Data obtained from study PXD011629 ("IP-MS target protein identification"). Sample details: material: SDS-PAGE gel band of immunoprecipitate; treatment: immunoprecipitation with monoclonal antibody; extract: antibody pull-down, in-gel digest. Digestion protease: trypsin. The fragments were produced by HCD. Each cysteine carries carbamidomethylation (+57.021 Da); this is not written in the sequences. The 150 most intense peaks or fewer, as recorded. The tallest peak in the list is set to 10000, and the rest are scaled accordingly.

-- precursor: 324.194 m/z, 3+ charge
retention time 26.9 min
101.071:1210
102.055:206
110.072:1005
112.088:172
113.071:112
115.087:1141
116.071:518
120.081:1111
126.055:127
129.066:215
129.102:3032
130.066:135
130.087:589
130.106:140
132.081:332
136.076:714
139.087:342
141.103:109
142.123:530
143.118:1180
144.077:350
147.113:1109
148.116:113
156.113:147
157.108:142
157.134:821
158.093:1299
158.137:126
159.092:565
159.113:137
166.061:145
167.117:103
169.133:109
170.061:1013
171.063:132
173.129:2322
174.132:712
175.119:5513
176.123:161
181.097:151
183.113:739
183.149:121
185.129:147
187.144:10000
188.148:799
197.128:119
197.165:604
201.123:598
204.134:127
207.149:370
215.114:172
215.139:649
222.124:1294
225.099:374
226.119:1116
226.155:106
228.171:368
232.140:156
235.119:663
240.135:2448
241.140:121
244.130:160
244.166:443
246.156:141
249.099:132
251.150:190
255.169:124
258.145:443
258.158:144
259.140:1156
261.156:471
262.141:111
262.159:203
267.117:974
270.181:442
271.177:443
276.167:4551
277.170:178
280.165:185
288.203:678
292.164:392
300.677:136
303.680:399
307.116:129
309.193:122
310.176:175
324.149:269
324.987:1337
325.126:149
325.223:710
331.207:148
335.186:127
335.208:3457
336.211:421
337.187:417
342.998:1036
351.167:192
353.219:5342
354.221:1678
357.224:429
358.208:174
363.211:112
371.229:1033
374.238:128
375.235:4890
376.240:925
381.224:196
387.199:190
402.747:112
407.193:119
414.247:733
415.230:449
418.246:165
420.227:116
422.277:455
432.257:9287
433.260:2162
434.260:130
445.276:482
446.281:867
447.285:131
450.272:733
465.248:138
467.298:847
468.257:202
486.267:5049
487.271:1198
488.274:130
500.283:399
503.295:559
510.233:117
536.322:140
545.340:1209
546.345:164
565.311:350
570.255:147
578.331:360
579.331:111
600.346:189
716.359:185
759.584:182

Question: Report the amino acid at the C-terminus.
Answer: Arginine [R].

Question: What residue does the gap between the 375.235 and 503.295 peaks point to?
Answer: The observed gap, 128.060, agrees with the residue mass of glutamine (Q), 128.059.

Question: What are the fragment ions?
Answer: Q immonium (101.07) | a1 (102.06) | R-NH3 immonium (112.09) | y1-H2O (157.11) | y1-NH3 (158.09) | y1 (175.12) | y1 isotope (176.12) | b2-H2O (240.14) | b2-H2O isotope (241.14) | b2 (258.15) | y2-H2O (258.16) | y2-NH3 (259.14) | y2 (276.17) | y2 isotope (277.17) | y5-NH3++ (292.16) | y5++ (300.68) | b3-H2O (353.22) | b3-H2O isotope (354.22) | y3-H2O (357.22) | y3-NH3 (358.21) | b3 (371.23) | y3 (375.24) | y3 isotope (376.24) | b4-H2O (450.27) | int(KLPQ) (467.30) | y4-NH3 (486.27) | y4-NH3 isotope (487.27) | y4-NH3 2nd isotope (488.27) | y4 (503.30) | b5-H2O (578.33) | b5-H2O isotope (579.33) | y5 (600.35)

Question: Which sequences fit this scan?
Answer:
  EKLPQVTR (0.99)

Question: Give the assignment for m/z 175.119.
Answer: It is y1 at m/z 175.119: the last residue (R), charge 1+.

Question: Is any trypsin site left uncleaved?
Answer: Cleavage did not occur after K2; the total is 1.

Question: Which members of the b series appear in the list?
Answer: b2 and b3.

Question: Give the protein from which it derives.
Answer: Actin-like protein 6A (ACTL6A, O96019, Homo sapiens), residues 241 to 248; it is shared, with other genes numbering 1.